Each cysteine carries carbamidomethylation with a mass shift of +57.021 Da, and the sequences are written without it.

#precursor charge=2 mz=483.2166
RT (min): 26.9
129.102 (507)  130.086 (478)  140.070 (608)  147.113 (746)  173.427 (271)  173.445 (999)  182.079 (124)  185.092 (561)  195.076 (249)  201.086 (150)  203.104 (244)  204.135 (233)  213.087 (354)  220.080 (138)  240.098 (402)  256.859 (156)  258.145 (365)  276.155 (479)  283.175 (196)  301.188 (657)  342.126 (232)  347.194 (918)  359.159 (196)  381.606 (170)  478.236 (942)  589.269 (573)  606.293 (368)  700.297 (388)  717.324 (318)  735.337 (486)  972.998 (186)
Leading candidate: ETEQMAEK (99%)
Modified residues: none
Molecular formula: C38H64N10O17S
Precursor mass error: +1.5 ppm
Matched intensity: 58%
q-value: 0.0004
Source protein: Tubulin polyglutamylase TTLL5 (Ttll5, Q8CHB8)
Protein positions: 775-782
Taxon: Mus musculus
Residues the ladder does not order: E1-T2
Marked peaks: {"129.102": "y1-H2O", "130.086": "y1-NH3", "147.113": "y1", "201.086": "int(AE)", "203.104": "a2", "213.087": "b2-H2O", "258.145": "y2-H2O", "276.155": "y2", "342.126": "b3-H2O", "347.194": "y3", "359.159": "int(TEQ)", "478.236": "y4", "589.269": "y5-NH3", "606.293": "y5", "717.324": "y6-H2O", "735.337": "y6"}

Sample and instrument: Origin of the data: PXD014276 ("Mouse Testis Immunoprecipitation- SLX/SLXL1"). Taxonomy: Mus musculus. Sample details: material: testis lysate; treatment: SLX/SLXL1 antibody immunoprecipitation. Enzyme used for proteolysis: trypsin. Fragmentation | HCD.